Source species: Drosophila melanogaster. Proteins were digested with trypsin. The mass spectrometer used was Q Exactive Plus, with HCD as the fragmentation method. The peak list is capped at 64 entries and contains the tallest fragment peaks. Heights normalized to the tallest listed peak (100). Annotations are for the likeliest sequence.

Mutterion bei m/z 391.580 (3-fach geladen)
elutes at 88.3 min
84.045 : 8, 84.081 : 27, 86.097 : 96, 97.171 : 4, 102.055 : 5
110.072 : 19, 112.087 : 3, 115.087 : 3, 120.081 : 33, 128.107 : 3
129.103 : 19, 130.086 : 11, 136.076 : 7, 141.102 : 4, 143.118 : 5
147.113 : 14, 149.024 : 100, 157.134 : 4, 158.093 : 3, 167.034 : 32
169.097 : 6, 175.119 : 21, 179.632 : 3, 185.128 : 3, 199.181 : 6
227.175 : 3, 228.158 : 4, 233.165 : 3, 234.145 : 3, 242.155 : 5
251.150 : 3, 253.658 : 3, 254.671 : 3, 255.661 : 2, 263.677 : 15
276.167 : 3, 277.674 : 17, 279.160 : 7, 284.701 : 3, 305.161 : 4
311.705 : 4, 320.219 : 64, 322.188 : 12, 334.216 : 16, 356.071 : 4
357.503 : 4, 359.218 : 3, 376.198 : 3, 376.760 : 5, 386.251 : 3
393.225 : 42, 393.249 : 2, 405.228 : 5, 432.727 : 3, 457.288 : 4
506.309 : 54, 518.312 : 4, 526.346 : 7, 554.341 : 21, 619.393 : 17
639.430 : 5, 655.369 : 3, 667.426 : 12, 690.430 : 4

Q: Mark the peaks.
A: 84.081 (imm(K-NH3)); 86.097 (imm(L/I)); 112.087 (imm(R-NH3)); 120.081 (imm(F)); 141.102 (internal-PA-CO); 157.134 (internal-AI-CO); 158.093 (y1-NH3); 169.097 (internal-PA); 175.119 (y1); 185.128 (internal-AI); 199.181 (internal-IL-CO); 227.175 (internal-IL); 242.155 (b4²⁺); 253.658 (y4²⁺); 277.674 (b5²⁺); 305.161 (y2-NH3); 322.188 (y2); 334.216 (b6²⁺); 376.198 (y3-NH3); 386.251 (b3); 393.225 (y3); 506.309 (y4); 526.346 (a5); 554.341 (b5); 619.393 (y5); 639.430 (a6); 667.426 (b6); 690.430 (y6)

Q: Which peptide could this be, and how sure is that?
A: RKTPAILAFR, probability 99%

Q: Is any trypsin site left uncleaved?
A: missed=2; after R1 and K2.

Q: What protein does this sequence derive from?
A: Hypoxia up-regulated protein 1 (Grp170, O46067), residues 53 to 62; number of other genes with the same peptide: 1.